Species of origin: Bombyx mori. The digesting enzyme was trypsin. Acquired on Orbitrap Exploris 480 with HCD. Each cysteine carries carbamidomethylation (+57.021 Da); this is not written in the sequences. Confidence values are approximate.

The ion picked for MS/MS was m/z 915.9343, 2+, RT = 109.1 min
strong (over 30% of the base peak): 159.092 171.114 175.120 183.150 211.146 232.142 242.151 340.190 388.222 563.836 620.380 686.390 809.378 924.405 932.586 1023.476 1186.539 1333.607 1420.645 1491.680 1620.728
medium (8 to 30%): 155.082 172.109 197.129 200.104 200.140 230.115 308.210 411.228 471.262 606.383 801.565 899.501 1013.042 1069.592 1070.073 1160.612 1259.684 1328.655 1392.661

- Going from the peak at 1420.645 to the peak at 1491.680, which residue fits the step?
  The interval measures 71.035 and matches alanine (A), residue mass 71.037.

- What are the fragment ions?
  y1	175.120
y6	809.378
y7	924.405
y8	1023.476
y9	1186.539
y10	1333.607
y11	1420.645
y12	1491.680
y13	1620.728
b2	211.146
b3	340.190
b4	411.228
a2	183.150

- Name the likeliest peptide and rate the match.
  PLEASFYVDFMNNQR [secure, 99%]

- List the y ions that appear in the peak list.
  y1, y6, y7, y8, y9, y10, y11, y12 and y13.

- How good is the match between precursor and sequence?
  Using the theoretical m/z of 915.9276, one obtains an error of +7.3 ppm.

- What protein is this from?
  Vitellogenin (VG, Q27309), residues 877 to 891; the same sequence is also encoded elsewhere (other genes: 1).

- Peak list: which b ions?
  b2, b3 and b4.